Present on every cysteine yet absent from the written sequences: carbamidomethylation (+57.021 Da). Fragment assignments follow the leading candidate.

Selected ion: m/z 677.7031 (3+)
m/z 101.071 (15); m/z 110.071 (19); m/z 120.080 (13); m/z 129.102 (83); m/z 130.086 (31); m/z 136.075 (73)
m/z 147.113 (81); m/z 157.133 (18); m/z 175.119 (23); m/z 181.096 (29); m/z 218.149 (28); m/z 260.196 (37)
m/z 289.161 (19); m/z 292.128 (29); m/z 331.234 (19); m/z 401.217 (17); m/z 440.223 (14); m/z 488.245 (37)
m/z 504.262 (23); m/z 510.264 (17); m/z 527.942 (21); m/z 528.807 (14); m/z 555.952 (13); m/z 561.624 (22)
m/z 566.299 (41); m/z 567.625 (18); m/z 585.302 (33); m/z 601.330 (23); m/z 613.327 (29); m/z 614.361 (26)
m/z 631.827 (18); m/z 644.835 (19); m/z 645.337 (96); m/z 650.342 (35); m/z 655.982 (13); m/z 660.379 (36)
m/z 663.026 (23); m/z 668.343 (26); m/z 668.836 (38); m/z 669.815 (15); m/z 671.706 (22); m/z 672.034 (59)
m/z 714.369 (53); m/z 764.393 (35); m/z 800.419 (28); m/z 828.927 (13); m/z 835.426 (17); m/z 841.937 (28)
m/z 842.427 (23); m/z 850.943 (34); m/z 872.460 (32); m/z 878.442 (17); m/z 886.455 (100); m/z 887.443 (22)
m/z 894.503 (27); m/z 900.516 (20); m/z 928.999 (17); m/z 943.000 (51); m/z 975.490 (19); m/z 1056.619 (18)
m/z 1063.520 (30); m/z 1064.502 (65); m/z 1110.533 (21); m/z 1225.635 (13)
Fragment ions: {"886.455": "b17^2+", "129.102": "y1-H2O", "147.113": "y1", "136.075": "immonium Y", "672.034": "precursor-NH3^3+", "714.369": "b13^2+", "943.000": "b18^2+", "566.299": "b10^2+", "260.196": "y2", "650.342": "b12^2+", "850.943": "b16^2+", "130.086": "y1-NH3", "800.419": "b15^2+", "841.937": "b16-H2O^2+", "842.427": "b16-NH3^2+", "671.706": "precursor-H2O^3+", "900.516": "y9", "331.234": "y3", "928.999": "y18-H2O^2+", "101.071": "immonium Q", "440.223": "b4"}
ID: RAPDRGYTLTPAQTATALK
Confidence: high, 90%
Modifications: none | Chemical formula: C88H147N27O28 | Calculated monoisotopic mass: 2030.0909 Da | Matched intensity: 44% | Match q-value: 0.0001 | Neutral mass: 2030.087 Da

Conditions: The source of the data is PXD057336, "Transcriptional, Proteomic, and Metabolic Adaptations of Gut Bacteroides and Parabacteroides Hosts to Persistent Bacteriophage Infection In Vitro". The study asks how gut Bacteroides and Parabacteroides hosts adapt to persistent phage infection (crAss-like and other phages), allowing phage and host to coexist. Four phage-host pairs were serially co-cultured with phage, or without phage as controls, for 5 days in FAB medium, with 4 biological replicates each. Cell pellets and culture supernatants were collected at mid-log phase on day 5 for proteomics. The protein sample was treated with trypsin for digestion. Instrument: Orbitrap Exploris 480, HCD.